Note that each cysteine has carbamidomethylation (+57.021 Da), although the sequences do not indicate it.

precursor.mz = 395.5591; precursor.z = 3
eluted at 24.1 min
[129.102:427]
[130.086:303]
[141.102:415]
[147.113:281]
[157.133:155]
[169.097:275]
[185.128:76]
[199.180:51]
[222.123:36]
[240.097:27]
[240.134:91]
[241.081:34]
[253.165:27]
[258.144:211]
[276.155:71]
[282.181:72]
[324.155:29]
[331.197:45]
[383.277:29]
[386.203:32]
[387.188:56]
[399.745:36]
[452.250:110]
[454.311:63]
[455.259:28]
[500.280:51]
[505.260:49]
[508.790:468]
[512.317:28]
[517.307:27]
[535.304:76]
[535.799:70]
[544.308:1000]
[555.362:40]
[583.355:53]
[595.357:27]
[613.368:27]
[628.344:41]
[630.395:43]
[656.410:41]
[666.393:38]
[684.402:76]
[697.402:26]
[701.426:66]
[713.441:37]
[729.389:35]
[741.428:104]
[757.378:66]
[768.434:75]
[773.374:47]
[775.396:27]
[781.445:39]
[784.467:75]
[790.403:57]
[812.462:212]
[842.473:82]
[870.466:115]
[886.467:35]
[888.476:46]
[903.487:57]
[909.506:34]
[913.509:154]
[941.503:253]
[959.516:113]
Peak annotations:
129.102,y_1-H2O
130.086,y_1-NH3
141.102,a_2
147.113,y_1
157.133,AL-CO internal
169.097,b_2
185.128,AL internal
258.144,y_2-H2O
276.155,y_2
282.181,b_3
383.277,LIR internal
386.203,y_3-H2O
387.188,y_3-NH3
452.250,y_7++
454.311,ALIR internal
455.259,b_8++
500.280,y_8-NH3++
505.260,y_4
508.790,y_8++
512.317,LIRE internal
535.304,y_9-H2O++
535.799,y_9-NH3++
544.308,y_9++
773.374,y_6-NH3
790.403,y_6
886.467,y_7-NH3
903.487,y_7
909.506,b_8
Peptide candidates: {"PALIRETQEK": "near certain, 99%"}
Explained intensity: 66%
Bond coverage: 7 of 9
Taxon: Homo sapiens
Observed mass: 1183.655 Da
Order not shown by the fragments: R5-E6, T7-Q8

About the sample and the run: The sample material stems from Homo sapiens. Fragmentation was carried out by HCD.